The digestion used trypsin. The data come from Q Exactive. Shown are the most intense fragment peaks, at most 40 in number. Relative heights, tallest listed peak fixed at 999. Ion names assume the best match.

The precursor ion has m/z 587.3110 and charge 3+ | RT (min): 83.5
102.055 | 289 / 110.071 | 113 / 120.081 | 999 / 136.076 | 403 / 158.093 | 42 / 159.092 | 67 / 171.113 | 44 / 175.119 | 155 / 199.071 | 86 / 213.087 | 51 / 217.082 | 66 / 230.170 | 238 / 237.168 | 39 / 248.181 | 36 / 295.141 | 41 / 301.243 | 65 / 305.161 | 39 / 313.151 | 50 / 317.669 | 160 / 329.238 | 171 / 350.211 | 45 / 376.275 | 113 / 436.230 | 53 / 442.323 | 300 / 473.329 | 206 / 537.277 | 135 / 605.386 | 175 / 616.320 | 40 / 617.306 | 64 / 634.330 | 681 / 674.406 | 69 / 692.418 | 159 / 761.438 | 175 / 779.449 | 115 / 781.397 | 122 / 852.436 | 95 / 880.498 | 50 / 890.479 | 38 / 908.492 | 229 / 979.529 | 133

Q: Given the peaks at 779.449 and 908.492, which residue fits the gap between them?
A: A residue mass of 129.043, that of glutamate (E), matches the observed gap of 129.043.

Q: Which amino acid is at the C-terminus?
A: Arginine [R].

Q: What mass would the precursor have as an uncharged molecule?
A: 1758.911 Da [(m/z − 1.00728) × 3].

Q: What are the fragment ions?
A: 175.119 -> y1, 436.230 -> y3, 537.277 -> y4, 634.330 -> y5, 317.669 -> y5++, 781.397 -> y6, 852.436 -> y7, 329.238 -> b1, 442.323 -> b2, 605.386 -> b3, 692.418 -> b4, 779.449 -> b5, 908.492 -> b6, 979.529 -> b7, 158.093 -> y1-NH3, 305.161 -> y2-NH3, 616.320 -> y5-H2O, 617.306 -> y5-NH3, 674.406 -> b4-H2O, 761.438 -> b5-H2O, 890.479 -> b6-H2O, 301.243 -> a1, 880.498 -> a6, 199.071 -> SE-H2O internal, 217.082 -> SE internal, 295.141 -> PTN-H2O internal, 313.151 -> PTN internal, 102.055 -> immonium E, 120.081 -> immonium F, 136.076 -> immonium Y, 230.170 -> tag ion

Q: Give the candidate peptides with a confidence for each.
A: (tmt)-VLYSSEAFPTNFR
How sure: 0.99

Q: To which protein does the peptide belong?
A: Serpin A3-1 (SERPINA3-1, Q9TTE1), residues 153 to 165 (shared; other genes: 6).

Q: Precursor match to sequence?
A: The computed m/z is 587.3121; the error is therefore -1.8 ppm.

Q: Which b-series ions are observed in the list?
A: b1, b2, b3, b4, b5, b6 and b7.

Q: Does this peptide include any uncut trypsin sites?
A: No, none.